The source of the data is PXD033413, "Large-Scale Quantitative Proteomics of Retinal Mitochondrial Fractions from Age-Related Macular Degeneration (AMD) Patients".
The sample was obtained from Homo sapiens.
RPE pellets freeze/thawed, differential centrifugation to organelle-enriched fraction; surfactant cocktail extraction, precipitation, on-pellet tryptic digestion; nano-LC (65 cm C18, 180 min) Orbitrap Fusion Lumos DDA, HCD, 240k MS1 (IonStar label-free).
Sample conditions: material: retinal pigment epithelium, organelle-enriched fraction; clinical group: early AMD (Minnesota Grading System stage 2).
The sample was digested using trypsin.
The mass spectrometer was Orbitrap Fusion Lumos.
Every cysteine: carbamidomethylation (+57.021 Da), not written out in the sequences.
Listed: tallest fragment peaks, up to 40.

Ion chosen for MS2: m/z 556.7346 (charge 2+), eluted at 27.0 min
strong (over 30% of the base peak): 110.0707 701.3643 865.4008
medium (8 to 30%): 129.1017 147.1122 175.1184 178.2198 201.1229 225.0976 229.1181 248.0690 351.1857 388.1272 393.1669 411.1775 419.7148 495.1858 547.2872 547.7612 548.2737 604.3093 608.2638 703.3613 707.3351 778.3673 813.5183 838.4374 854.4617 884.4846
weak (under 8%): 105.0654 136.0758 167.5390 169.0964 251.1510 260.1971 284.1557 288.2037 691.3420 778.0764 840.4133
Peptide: SCSAVLCCR
Est. probability: 0.99
Formula: C41H73N15O15S3
Matched intensity: 19%
Observed mass: 1111.455 Da
Order not shown by the fragments: S1-C2
Labelled peaks: 175.1184 = y1 | 495.1858 = y3 | 608.2638 = y4 | 707.3351 = y5 | 778.3673 = y6 | 865.4008 = y7 | 248.0690 = b2 | 388.1272 = b4-H2O